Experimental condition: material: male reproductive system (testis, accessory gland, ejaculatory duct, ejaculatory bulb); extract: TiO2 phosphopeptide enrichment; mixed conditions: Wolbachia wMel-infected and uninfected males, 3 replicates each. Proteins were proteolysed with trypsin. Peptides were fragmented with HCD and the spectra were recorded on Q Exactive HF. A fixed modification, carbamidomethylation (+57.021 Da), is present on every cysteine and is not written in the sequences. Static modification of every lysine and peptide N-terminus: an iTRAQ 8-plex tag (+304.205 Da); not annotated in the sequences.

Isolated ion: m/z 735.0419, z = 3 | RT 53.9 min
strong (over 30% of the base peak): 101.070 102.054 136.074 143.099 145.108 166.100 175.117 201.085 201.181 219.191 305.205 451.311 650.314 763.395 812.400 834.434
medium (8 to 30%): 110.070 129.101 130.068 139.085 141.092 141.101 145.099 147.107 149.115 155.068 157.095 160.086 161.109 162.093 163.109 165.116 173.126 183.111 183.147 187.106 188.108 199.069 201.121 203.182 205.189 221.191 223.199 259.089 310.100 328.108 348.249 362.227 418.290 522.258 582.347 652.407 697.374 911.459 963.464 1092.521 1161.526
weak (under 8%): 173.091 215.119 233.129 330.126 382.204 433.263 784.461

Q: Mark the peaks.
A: 451.311 y1, 582.347 y2, 697.374 y3, 812.400 y4, 911.459 y5, 362.227 b1, 522.258 b2, 650.314 b3, 763.395 b4, 834.434 b5, 963.464 b6, 1092.521 b7, 1161.526 b8-18, 101.070 Q immonium, 102.054 E immonium, 305.205 tag ion

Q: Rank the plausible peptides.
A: GCQIAEESLVDDMK (high)

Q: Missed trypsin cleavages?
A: No.